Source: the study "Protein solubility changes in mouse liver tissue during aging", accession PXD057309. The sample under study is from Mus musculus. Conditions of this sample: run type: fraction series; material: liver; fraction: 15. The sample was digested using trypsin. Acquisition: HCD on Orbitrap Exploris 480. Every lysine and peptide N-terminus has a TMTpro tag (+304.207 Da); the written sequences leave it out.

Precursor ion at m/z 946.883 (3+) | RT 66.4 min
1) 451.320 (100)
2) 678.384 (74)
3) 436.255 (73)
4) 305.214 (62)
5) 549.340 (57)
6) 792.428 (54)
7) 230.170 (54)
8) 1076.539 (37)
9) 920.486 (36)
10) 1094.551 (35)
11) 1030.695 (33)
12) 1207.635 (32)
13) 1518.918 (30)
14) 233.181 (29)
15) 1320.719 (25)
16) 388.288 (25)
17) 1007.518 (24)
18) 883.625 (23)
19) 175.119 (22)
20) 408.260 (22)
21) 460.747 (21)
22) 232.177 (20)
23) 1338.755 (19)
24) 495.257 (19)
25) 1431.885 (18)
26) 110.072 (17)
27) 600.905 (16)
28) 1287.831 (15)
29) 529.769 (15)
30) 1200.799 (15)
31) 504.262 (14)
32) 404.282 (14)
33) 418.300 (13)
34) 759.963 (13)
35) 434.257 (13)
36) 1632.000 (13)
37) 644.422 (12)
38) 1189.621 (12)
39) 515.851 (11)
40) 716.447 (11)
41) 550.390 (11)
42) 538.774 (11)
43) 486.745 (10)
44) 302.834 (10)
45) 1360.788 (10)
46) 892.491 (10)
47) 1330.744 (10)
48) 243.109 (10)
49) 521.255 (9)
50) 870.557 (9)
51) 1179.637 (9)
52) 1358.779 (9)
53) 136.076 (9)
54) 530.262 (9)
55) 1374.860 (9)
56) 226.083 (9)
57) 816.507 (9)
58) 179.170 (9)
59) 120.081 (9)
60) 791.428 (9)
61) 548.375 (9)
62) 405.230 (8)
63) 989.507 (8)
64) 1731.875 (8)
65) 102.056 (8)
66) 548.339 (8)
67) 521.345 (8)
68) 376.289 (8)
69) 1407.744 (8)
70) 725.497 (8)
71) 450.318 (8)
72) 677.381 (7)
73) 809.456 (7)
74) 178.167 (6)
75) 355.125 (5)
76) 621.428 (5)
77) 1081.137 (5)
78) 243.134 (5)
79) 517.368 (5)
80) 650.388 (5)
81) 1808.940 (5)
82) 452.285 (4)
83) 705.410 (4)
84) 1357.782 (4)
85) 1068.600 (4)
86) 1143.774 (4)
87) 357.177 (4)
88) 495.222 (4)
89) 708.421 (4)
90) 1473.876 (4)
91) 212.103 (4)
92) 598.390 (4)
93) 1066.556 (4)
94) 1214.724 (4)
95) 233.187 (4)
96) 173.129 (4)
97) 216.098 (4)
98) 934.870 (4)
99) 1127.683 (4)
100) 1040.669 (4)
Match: MLENQSSLLSGSSGIFKK
Confidence: 99%
Modifications: only the fixed ones
Bond coverage: 17 of 17
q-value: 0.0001
Protein's organism: Mus musculus
Order taken from the database: none
Fragment matches: y1 (451.320); b3 (678.384); b1 (436.255); intact tag (305.214); b2 (549.340); b4 (792.428); b7-H2O (1076.539); b5 (920.486); b7 (1094.551); y3 (1030.695); b8 (1207.635); y9 (1518.918); b9 (1320.719); b6 (1007.518); y2 (883.625); a1 (408.260); y8 (1431.885); y5^2 (600.905); y6 (1287.831); y5 (1200.799); y9^2 (759.963); y10 (1632.000); y6^2 (644.422); b8-H2O (1189.621); y3^2 (515.851); y8^2 (716.447); a5 (892.491); internal NQ (243.109); a8 (1179.637); y7 (1374.860); y10^2 (816.507); imm. F (120.081); b6-H2O (989.507); imm. E (102.056); a2 (521.345); b10 (1407.744); y15^2 (1081.137); internal LE (243.134); a3 (650.388); b15 (1808.940); y4 (1143.774); internal LEN (357.177); a7 (1066.556); internal QS (216.098)